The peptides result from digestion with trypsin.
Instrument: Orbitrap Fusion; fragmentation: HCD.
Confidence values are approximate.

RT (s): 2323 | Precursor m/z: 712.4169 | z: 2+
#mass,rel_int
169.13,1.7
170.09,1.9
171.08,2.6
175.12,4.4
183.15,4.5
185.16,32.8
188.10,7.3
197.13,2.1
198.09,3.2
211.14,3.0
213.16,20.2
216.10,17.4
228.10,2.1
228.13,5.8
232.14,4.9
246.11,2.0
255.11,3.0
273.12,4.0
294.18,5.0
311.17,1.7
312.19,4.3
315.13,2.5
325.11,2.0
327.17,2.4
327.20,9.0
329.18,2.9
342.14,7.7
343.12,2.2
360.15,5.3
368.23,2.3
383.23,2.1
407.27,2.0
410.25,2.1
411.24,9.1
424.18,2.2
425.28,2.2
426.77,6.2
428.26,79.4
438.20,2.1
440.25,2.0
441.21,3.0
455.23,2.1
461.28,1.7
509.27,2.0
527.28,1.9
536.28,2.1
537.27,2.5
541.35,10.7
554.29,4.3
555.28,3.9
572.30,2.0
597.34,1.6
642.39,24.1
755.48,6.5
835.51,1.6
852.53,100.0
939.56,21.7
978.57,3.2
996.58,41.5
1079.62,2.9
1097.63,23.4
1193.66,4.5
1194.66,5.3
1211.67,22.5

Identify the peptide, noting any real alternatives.
VLNTGSPITIPVGR (confident, 99%)

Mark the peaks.
175.12: y1; 232.14: y2; 428.26: y4; 541.35: y5; 642.39: y6; 755.48: y7; 852.53: y8; 426.77: y8^2; 939.56: y9; 1097.63: y11; 1211.67: y12; 213.16: b2; 327.20: b3; 572.30: b6; 410.25: y4-H2O; 411.24: y4-NH3; 835.51: y8-NH3; 461.28: y9-H2O^2; 1079.62: y11-H2O; 1193.66: y12-H2O; 1194.66: y12-NH3; 597.34: y12-H2O^2; 554.29: b6-H2O; 555.28: b6-NH3; 185.16: a2; 169.13: int(PV-CO); 183.15: int(PI-CO); 188.10: int(NT-CO); 197.13: int(PV); 198.09: int(NT-H2O); 211.14: int(PI); 216.10: int(NT); 228.10: int(TGS-H2O); 228.13: int(LN); 246.11: int(TGS); 255.11: int(NTG-H2O); 273.12: int(NTG); 294.18: int(PIT-H2O); 311.17: int(LNT-H2O); 312.19: int(PIT); 329.18: int(LNT); 360.15: int(NTGS); 425.28: int(PITI)

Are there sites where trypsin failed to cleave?
Count: 0.